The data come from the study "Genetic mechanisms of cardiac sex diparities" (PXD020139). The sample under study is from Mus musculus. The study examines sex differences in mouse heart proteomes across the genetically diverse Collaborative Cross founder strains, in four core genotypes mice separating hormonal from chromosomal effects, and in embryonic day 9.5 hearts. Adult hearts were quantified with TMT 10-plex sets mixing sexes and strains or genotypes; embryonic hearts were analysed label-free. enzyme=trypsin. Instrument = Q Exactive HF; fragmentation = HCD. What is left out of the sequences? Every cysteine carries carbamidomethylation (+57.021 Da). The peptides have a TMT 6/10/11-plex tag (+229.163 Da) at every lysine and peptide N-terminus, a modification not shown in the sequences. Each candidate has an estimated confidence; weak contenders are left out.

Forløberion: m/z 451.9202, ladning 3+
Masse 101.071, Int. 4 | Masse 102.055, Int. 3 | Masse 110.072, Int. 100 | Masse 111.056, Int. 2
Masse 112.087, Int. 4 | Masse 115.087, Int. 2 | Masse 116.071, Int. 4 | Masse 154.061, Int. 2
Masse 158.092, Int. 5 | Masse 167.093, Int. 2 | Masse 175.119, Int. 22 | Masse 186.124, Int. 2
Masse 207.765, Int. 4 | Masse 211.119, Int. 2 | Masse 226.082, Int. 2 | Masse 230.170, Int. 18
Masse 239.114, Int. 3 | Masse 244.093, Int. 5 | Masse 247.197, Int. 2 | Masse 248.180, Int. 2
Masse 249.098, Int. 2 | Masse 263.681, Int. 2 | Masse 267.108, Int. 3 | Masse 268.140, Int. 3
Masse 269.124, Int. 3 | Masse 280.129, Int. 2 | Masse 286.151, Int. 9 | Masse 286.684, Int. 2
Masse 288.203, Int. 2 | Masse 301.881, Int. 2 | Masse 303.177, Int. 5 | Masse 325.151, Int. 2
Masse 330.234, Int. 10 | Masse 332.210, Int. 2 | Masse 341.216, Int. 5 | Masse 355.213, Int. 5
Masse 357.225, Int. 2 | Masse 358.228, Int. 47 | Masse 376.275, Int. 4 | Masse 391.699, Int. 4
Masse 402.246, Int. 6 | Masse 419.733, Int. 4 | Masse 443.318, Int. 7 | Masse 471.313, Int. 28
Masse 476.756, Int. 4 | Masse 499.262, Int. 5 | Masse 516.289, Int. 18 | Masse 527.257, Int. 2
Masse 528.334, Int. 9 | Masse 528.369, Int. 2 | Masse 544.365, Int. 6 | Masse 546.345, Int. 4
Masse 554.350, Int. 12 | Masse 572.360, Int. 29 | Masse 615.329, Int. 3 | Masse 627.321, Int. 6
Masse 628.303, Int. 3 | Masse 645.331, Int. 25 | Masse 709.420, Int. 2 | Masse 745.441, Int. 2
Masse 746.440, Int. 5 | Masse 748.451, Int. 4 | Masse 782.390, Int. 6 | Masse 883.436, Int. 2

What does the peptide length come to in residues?
9 residues in total.

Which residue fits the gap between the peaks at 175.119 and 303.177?
Between the peaks lies a gap of 128.058, matching glutamine (Q), for which the residue mass is 128.059.

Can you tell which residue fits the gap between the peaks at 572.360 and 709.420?
The gap amounts to 137.060; the matching residue is histidine (H) at residue mass 137.059.

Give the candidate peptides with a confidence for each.
QLTHENVQR
Posterior probability: 0.99
Close rivals: none

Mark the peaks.
110.072 [immonium H], 358.228 [b1], 572.360 [b3], 471.313 [b2], 645.331 [y5], 175.119 [y1], 230.170 [cleaved tag], 516.289 [y4], 554.350 [b3-18], 330.234 [a1], 286.151 [y2-17], 443.318 [a2], 782.390 [y6], 402.246 [y3], 627.321 [y5-18], 544.365 [a3], 499.262 [y4-17], 355.213 [b4(2+)], 244.093 [int. EN], 303.177 [y2], 158.092 [y1-17], 419.733 [b5(2+)], 112.087 [immonium R-17], 391.699 [y6(2+)], 476.756 [b6(2+)], 101.071 [immonium Q], 239.114 [int. TH], 102.055 [immonium E], 267.108 [int. HE], 628.303 [y5-17], 883.436 [y7], 226.082 [int. EN-18], 709.420 [b4], 249.098 [int. HE-18], 211.119 [int. TH-28]

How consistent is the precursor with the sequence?
Referenced to the computed m/z of 451.9194, the error is +1.8 ppm.

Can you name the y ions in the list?
y1, y2, y3, y4, y5, y6 and y7.

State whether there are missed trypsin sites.
There are none.